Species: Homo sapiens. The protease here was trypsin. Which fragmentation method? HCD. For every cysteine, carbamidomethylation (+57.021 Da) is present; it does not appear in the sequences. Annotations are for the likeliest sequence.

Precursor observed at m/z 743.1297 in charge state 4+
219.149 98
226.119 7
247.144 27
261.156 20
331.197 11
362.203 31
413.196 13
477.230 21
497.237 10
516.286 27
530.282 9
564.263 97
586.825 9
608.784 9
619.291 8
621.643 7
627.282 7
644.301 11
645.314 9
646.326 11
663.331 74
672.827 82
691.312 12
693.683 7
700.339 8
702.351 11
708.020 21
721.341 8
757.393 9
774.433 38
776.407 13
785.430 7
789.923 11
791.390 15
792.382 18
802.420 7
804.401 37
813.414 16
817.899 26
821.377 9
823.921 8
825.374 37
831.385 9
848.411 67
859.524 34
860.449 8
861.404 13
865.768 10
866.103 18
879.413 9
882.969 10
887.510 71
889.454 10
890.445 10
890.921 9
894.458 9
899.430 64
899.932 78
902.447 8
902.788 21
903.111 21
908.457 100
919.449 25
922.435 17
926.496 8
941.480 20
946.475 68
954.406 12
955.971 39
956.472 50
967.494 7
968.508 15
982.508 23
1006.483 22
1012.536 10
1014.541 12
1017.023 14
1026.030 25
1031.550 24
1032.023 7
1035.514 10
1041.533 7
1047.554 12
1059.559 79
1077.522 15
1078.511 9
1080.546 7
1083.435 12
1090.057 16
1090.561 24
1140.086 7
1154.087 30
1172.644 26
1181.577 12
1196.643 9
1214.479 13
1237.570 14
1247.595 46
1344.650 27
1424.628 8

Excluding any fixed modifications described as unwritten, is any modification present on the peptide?
No, none.

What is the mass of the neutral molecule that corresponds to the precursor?
That works out to 2968.490 Da: (m/z − 1.00728) × 4.

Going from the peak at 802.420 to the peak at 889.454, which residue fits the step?
The two peaks differ by 87.034; this matches serine (S), residue mass 87.032.

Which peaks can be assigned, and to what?
- 261.156: y2
- 362.203: y3
- 477.230: y4
- 564.263: y5
- 663.331: y6
- 791.390: y7
- 848.411: y8
- 919.449: y9
- 1006.483: y10
- 1077.522: y11
- 817.899: y15(2+)
- 899.430: y16(2+)
- 955.971: y17(2+)
- 865.768: y24(3+)
- 908.457: y25(3+)
- 941.480: y26(3+)
- 247.144: b2
- 646.326: b5
- 802.420: b7
- 889.454: b8
- 946.475: b9
- 1059.559: b10
- 530.282: b10(2+)
- 1172.644: b11
- 586.825: b11(2+)
- 789.923: b14(2+)
- 882.969: b15(2+)
- 982.508: b17(2+)
- 1026.030: b18(2+)
- 1090.057: b20(2+)
- 1154.087: b21(2+)
- 645.314: y6-H2O
- 831.385: y8-NH3
- 890.921: y16-NH3(2+)
- 1032.023: y19-H2O(2+)
- 1017.023: b18-H2O(2+)
- 219.149: a2
- 866.103: y24(3+) iso1
- 899.932: y16(2+) iso1
- 956.472: y17(2+) iso1
- 1090.561: b20(2+) iso1

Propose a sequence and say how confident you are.
FVQDRVGSGLLYSRWQASAGQVSDTNK - 0.99

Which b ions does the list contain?
b2, b5, b7, b8, b9, b10, b11, b14, b15, b17, b18, b20 and b21.

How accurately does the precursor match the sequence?
Calc. m/z 743.1271, error +3.6 ppm.